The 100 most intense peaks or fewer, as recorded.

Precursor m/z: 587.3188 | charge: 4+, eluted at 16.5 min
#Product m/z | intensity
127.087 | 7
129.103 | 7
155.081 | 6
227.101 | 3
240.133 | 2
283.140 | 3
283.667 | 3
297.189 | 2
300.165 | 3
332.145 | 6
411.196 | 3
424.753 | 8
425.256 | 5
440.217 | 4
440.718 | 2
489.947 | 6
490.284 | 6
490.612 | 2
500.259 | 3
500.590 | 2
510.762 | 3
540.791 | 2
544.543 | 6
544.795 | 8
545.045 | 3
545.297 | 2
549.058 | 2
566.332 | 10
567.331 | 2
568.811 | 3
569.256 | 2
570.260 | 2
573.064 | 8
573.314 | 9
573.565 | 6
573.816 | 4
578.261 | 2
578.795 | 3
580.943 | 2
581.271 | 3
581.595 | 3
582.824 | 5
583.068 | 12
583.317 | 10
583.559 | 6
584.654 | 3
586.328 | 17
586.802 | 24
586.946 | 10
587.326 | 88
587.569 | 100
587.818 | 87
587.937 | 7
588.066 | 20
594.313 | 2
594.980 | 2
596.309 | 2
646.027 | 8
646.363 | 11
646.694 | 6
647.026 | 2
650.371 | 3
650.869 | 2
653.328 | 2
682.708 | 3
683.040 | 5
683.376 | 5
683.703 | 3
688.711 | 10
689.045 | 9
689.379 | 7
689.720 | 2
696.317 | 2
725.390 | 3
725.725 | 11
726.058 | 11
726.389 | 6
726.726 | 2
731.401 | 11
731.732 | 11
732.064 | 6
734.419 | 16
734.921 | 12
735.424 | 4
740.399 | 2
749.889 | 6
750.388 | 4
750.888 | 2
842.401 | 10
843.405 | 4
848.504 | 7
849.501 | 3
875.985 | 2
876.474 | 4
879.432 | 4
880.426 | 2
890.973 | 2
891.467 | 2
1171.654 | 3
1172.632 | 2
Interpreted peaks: y_6 566.332, y_6++ 283.667, y_9 848.504, y_9++ 424.753, y_12 1171.654, y_13++ 650.371, y_15++ 734.419, y_15+++ 489.947, y_18++ 875.985, y_20+++ 646.027, y_21+++ 688.711, y_22+++ 731.401, y_23++++ 573.064, b_2 155.081, b_3 283.140, b_4 411.196, b_6 596.309, b_7 653.328, b_9 879.432, b_9++ 440.217, b_15++ 749.889, b_15+++ 500.259, b_18++ 890.973, b_18+++ 594.313, y_1-H2O 129.103, y_3-H2O 297.189, a_2 127.087, precursor-H2O++++ 582.824, precursor-NH3++++ 583.068, int. PE 227.101, y_9++ iso1 425.256, b_9++ iso1 440.718, y_15+++ iso1 490.284, b_15+++ iso1 500.590, y_6 iso1 567.331, y_23++++ iso1 573.314, y_23++++ iso2 573.565, y_23++++ iso3 573.816, precursor-NH3++++ iso1 583.317, y_20+++ iso1 646.363, y_20+++ iso2 646.694, y_20+++ iso3 647.026, y_13++ iso1 650.869, y_21+++ iso1 689.045, y_21+++ iso2 689.379, y_21+++ iso3 689.720, y_22+++ iso1 731.732, y_22+++ iso2 732.064, y_15++ iso1 734.921, y_15++ iso2 735.424, b_15++ iso1 750.388, b_15++ iso2 750.888, y_9 iso1 849.501, b_18++ iso1 891.467
Possible identities:
- GPQQGKGPEPAKPPEPGKPPGPAK: firm, 99%
Mods: none
Molecular formula: C105H168N30O31
Error: -1.3 ppm
Observed mass: 2345.246 Da

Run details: Fragmentation mode: HCD. Origin: chemical peptide synthesis.